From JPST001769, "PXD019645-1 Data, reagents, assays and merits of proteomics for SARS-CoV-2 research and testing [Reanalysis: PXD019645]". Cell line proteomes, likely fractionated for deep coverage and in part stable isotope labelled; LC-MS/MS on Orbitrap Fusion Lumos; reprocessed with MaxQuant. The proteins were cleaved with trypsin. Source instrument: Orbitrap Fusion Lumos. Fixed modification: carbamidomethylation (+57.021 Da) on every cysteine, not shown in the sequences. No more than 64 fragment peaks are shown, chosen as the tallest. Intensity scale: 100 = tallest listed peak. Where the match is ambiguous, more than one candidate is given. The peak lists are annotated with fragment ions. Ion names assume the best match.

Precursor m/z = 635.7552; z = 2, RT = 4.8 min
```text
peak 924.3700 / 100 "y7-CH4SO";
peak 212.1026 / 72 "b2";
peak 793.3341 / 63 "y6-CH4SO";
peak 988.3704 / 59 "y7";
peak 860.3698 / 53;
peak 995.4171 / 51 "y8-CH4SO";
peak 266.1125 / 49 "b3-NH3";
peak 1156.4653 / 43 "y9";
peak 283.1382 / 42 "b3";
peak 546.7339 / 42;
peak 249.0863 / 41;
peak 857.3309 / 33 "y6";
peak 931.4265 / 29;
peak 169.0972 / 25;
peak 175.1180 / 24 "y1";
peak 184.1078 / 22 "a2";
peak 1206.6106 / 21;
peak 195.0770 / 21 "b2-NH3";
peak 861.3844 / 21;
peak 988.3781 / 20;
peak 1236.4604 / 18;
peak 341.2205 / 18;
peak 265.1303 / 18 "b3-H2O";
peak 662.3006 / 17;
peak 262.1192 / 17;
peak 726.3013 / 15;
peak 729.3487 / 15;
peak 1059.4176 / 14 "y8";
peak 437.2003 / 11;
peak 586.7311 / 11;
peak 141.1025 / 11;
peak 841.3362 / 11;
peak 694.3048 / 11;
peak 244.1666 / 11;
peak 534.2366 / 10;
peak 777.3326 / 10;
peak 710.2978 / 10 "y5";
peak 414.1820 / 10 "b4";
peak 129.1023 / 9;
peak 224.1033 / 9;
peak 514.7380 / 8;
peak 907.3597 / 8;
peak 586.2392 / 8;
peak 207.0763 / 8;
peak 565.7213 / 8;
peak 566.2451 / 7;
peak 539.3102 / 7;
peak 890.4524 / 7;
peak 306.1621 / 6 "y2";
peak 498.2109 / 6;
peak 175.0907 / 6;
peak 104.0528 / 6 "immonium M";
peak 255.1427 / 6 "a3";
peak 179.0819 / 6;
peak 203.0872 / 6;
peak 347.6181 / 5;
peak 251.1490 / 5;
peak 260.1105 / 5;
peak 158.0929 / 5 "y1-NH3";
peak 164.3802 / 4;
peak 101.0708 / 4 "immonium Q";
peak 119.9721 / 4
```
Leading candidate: NPAMM(ox)QEM(ox)MR (50%) / NPAM(ox)M(ox)QEMMR (25%) / NPAMM(ox)QEMM(ox)R (10%) / NPAMMQEM(ox)M(ox)R (10%)
The site of the modification is ambiguous.
Precursor neutral mass: 1269.496 Da